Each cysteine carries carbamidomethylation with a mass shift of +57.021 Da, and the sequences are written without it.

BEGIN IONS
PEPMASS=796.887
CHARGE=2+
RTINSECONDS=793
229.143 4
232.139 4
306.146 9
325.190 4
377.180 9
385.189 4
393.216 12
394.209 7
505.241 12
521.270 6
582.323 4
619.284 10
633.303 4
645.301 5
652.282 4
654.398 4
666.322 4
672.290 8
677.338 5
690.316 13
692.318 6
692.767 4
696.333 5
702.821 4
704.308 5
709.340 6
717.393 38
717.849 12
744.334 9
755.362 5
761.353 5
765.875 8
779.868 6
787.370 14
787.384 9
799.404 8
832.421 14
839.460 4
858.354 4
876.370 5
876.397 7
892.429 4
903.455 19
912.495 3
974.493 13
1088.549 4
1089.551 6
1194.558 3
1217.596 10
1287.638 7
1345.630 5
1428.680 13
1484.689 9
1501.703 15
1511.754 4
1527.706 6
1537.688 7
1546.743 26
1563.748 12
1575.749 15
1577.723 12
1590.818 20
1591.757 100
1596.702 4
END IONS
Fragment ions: y6 (717.39) | y8 (903.46) | y7 (832.42) | b7 (690.32) | b14-H2O (1428.68) | y9 (974.49) | y3 (393.22) | y13++ (717.85) | b5 (505.24) | b6 (619.28) | b4 (377.18) | b8-NH3 (744.33) | b3 (306.15) | y12 (1287.64) | b9 (876.40) | y4 (521.27) | y13-NH3++ (709.34) | b8 (761.35) | y8-CH4SO (839.46) | y10 (1088.55)
Putative IDs:
- SAFAQNAADPVQM(+15.99)VK - confident
Modified residues: oxidation on M13 | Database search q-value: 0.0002 | Protein match: Uncharacterized protein (Amuc_1213, B2URF3) | Residues: 18-32 | Taxon: Akkermansia muciniphila | Residues whose order the peaks leave open: S1-A2, P10-V11, M13-K15

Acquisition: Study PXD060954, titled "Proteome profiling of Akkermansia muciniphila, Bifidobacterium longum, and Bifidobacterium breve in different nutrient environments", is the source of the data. Taxonomy: Akkermansia muciniphila ATCC BAA-835. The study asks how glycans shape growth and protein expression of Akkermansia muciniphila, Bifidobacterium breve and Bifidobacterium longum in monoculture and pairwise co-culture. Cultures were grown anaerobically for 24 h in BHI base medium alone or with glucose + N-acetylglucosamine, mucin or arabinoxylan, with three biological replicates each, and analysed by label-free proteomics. Cell pellets lysed in 8 M urea, reduced, FASP alkylation and trypsin digestion, C18 ZipTip desalting; nanoElute C18 (25 cm Aurora) separation on a timsTOF Pro in positive DDA-PASEF mode; spectral counting (NSAF) quantification. The peptides come from proteins digested with trypsin. Instrument = timsTOF Pro.